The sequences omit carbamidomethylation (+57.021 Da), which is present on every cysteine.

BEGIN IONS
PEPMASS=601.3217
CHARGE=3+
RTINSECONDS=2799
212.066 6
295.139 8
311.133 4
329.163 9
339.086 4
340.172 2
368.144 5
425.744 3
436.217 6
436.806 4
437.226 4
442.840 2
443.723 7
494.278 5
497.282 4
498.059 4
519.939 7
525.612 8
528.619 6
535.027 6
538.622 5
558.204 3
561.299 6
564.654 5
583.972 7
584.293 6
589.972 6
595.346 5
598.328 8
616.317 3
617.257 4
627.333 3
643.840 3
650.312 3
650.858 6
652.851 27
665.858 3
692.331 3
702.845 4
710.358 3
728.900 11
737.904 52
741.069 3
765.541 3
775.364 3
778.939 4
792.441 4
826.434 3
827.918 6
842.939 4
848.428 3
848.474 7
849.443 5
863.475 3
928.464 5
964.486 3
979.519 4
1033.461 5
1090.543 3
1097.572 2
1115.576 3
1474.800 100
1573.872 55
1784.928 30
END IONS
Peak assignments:
y4	497.282
y5	598.328
y7	848.474
y11^2	652.851
y13	1474.800
y13^2	737.904
y14	1573.872
y11-18^2	643.840
y13-18^2	728.900
b2-17	212.066
b3-17	311.133
Candidate peptides: {"NNVGLDLLDHLTHNVK": "highly likely"}
Formula: C78H128N24O25
Matched intensity: 52%
Bond coverage: 6 of 15

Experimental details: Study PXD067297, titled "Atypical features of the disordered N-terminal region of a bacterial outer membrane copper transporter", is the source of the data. The material is from Caulobacter vibrioides NA1000. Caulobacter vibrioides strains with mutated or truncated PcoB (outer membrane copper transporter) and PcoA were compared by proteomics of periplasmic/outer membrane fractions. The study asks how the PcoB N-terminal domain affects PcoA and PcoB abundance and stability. The sample: strain: NA1000; medium: PYE. Digestion enzyme: trypsin. Run on timsTOF Pro.